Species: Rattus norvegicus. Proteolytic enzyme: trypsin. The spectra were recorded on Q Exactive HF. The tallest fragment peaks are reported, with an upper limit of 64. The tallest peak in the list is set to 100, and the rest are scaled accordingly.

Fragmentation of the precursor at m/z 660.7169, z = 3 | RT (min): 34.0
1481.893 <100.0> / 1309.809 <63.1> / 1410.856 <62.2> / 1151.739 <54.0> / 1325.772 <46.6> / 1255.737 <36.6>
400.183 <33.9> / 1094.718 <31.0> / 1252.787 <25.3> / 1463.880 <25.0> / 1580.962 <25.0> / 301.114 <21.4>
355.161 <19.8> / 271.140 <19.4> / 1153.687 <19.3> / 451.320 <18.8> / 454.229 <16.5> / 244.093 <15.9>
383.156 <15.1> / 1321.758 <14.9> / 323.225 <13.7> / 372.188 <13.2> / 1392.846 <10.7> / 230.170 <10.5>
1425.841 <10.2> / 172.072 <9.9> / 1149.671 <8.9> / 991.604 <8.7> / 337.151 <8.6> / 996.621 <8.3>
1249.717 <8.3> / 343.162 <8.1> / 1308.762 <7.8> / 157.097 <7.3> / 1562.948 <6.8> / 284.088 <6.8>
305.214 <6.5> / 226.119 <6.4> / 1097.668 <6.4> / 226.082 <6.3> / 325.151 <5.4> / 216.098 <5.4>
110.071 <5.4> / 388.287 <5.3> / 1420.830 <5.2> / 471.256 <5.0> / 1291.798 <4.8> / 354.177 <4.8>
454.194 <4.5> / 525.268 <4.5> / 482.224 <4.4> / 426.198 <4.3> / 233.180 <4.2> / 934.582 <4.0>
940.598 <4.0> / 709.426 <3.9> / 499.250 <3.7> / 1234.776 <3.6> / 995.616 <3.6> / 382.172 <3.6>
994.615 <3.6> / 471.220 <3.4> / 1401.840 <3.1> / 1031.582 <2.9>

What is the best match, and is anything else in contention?
VGNEVATGTGPNK[+304.2071]K[+304.2071] [0.99]

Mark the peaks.
ion	m/z
b2	157.097
int GN	172.072
int GTG	216.098
int NE-H2O	226.082
int NE	244.093
b3	271.140
int GNE	301.114
whole tag	305.214
int NEV-H2O	325.151
int NEV	343.162
a4	372.188
b4-H2O	382.172
b4-NH3	383.156
b4	400.183
y1	451.320
a5	471.256
b5-NH3	482.224
b5	499.250
y4	1094.718
y5	1151.739
y6-H2O	1234.776
y6	1252.787
y7-H2O	1291.798
y7	1309.809
y8-H2O	1392.846
y8	1410.856
y9-H2O	1463.880
y9	1481.893
y10-H2O	1562.948
y10	1580.962

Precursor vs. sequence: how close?
The calculated m/z equals 660.7172; accordingly, the error equals -0.4 ppm.

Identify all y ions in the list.
y1, y4, y5, y6, y7, y8, y9 and y10.

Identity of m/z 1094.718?
m/z 1094.718 is y4: the last 4 residues (PNKK), charge 1+.